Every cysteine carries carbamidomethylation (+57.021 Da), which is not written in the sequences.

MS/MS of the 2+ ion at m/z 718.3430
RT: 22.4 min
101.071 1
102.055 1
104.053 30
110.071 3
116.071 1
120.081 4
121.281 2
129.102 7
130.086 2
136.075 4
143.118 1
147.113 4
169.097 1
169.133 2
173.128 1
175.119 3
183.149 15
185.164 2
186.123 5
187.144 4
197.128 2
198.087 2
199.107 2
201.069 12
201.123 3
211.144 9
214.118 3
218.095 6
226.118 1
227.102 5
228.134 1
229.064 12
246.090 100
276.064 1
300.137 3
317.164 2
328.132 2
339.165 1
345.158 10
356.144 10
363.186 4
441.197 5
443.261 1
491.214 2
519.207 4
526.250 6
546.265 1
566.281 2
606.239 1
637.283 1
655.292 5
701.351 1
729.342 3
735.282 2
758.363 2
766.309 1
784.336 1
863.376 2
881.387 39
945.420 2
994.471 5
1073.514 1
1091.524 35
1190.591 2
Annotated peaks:
y1 +K: 147.113
y3 +SE: 363.186
y4 +Y: 526.250
y5 +E: 655.292
y6 +E: 784.336
y7 +P: 881.387
y7(2+): 441.197
y8 +L: 994.471
y9 +P: 1091.524
y9(2+): 546.265
y10 +V: 1190.591
b2 +MN: 246.090
b3 +V: 345.158
y1-H2O: 129.102
y1-NH3: 130.086
y5-H2O: 637.283
y7-H2O: 863.376
b2-NH3: 229.064
b3-NH3: 328.132
a2: 218.095
a3: 317.164
int VP-CO: 169.133
int PL-CO: 183.149
int NV-CO: 186.123
int VP: 197.128
int PE-CO: 199.107
int PL: 211.144
int NV: 214.118
int PE: 227.102
int PEE: 356.144
int PEEY: 519.207
int PLPEE: 566.281
int PEEYS: 606.239
int PLPEEY: 729.342
int PEEYSE: 735.282
immonium E: 102.055
immonium M: 104.053
immonium Y: 136.075
Peptide: MNVPLPEEYSEK
Assignment confidence: 0.99
PTMs: none
Theoretical neutral mass: 1434.6701 Da
Error: +1.0 ppm
From protein: Amine oxidase (Cthe_2149, A3DHC3)
Location: 260-271
Taxon: Acetivibrio thermocellus
Neutral mass: 1434.671 Da
Residues whose order the peaks leave open: M1-N2, S10-E11

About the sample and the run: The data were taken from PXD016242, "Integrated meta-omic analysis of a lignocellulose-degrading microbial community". Conditions of this sample: organism: SEM1b microbial consortium (Ruminiclostridium thermocellum, Coprothermobacter proteolyticus, Methanothermobacter thermautotrophicus and others); material: cells from culture; medium: spruce cellulose medium; time: 13 h. For digestion, trypsin was used. The measurements used Q Exactive as the mass spectrometer and HCD for fragmentation.